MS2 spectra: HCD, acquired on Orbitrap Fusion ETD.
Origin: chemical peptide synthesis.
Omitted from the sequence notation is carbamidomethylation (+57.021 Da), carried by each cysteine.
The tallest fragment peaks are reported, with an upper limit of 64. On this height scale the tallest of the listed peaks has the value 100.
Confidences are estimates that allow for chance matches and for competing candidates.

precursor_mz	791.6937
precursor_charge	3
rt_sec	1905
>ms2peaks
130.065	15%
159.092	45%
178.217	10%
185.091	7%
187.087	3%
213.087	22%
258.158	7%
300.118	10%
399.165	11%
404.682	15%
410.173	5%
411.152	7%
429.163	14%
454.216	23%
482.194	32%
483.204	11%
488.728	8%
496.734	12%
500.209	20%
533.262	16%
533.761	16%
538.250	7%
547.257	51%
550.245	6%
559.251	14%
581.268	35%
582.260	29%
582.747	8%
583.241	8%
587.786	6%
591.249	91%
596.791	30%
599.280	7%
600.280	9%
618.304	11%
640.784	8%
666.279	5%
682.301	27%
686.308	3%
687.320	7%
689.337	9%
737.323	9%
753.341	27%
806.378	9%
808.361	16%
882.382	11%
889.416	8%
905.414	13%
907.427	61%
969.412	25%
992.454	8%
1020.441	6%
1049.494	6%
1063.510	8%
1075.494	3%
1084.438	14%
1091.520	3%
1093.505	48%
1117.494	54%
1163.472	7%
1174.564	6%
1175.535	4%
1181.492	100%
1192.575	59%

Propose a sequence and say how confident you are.
1. TPSNEHAAVWVPDSEATVCM(ox)R, near certain, 99%

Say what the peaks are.
159.092 (imm W); 185.091 (int(PS)); 213.087 (int(PD)); 258.158 (y2-CH4SO); 300.118 (int(PDS)); 404.682 (b8 2+); 429.163 (int(PDSE)); 454.216 (b9 2+); 538.250 (b10-H2O 2+); 547.257 (b10 2+); 559.251 (y10-CH4SO 2+); 587.786 (b11-H2O 2+); 591.249 (y10 2+); 596.791 (b11 2+); 618.304 (y5-CH4SO); 640.784 (y11 2+); 666.279 (b6); 682.301 (y5); 689.337 (y6-CH4SO); 737.323 (b7); 753.341 (y6); 808.361 (b8); 882.382 (y7); 889.416 (b9-H2O); 905.414 (y8-CH4SO); 907.427 (b9); 969.412 (y8); 1020.441 (y9-CH4SO); 1075.494 (b10-H2O); 1084.438 (y9); 1093.505 (b10); 1117.494 (y10-CH4SO); 1163.472 (y10-H2O); 1174.564 (b11-H2O); 1181.492 (y10); 1192.575 (b11)